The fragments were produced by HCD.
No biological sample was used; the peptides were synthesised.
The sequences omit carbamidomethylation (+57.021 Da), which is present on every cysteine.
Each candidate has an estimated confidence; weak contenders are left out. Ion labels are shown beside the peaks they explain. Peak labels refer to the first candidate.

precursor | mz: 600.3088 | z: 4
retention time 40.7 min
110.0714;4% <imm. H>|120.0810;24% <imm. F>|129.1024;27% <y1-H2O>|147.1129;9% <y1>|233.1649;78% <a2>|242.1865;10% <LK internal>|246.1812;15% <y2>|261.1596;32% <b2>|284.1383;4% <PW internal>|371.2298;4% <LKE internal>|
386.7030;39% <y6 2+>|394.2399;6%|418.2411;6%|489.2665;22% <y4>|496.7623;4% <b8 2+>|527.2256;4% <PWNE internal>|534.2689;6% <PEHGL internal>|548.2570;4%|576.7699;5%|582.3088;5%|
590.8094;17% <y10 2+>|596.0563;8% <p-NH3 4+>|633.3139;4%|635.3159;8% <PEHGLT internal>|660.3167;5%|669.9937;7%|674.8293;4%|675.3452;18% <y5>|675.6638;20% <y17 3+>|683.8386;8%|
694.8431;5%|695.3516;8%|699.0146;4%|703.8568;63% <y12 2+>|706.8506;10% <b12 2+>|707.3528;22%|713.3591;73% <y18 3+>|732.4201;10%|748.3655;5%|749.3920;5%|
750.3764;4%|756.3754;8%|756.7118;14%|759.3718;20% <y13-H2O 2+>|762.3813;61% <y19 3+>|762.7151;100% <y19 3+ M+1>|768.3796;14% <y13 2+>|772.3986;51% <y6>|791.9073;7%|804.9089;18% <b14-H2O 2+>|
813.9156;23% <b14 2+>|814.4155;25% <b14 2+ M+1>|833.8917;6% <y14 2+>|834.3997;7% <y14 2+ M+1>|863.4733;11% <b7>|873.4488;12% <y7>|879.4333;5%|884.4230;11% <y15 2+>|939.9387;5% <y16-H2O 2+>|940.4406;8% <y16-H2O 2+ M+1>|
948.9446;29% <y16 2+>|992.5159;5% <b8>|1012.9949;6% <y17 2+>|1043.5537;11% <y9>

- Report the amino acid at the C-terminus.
  Lysine, i.e. K.

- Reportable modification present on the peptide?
  No modification to report.

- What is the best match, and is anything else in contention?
  LFLKETMEPEHGLTPWNEVK
Estimated confidence: 99%

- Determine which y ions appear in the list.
  y1, y2, y4, y5, y6, y7, y9, y10, y12, y13, y14, y15, y16, y17, y18 and y19.

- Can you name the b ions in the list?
  b2, b7, b8, b12 and b14.

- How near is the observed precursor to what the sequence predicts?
  The calculated value is m/z 600.3082, and the resulting error is +0.9 ppm.